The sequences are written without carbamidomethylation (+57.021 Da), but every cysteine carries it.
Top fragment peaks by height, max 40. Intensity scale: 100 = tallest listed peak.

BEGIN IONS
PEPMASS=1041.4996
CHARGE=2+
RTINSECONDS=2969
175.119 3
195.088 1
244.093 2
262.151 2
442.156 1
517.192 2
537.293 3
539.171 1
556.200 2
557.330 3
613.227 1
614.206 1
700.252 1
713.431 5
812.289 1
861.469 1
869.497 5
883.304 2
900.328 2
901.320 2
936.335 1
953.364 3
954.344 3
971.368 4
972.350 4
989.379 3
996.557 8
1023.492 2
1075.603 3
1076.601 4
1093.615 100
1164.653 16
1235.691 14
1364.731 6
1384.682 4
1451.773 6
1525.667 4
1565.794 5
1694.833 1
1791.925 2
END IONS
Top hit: GSEGGENSEAAPPWRPVGATL [99%]
Modified residues: none; Chemical formula: C89H136N26O32; Calculated monoisotopic mass: 2080.9814 Da; Bond coverage: 9 of 20; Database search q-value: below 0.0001; Protein: DNA binding protein (FRAAL4597, Q0RGZ6); Precursor neutral mass: 2080.985 Da
Peak labels:
mz,ion
557.33,y6
713.43,y7
996.56,y9
1093.62,y10
1164.65,y11
1235.69,y12
1364.73,y13
1451.77,y14
1565.79,y15
517.19,b6
989.38,b11
1525.67,b15
1075.60,y10-H2O
613.23,b7-H2O
614.21,b7-NH3
700.25,b8-H2O
900.33,b10-H2O
901.32,b10-NH3
971.37,b11-H2O
972.35,b11-NH3
244.09,int(EN)
537.29,int(PPWR)
1076.60,y10-H2O iso1

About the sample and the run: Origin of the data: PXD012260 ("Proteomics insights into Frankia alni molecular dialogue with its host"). Sampled organism(s): Frankia alni ACN14a. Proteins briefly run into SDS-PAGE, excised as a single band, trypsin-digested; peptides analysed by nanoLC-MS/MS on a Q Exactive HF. Recorded for this sample: strain: ACN14a. Protease for the digest: trypsin.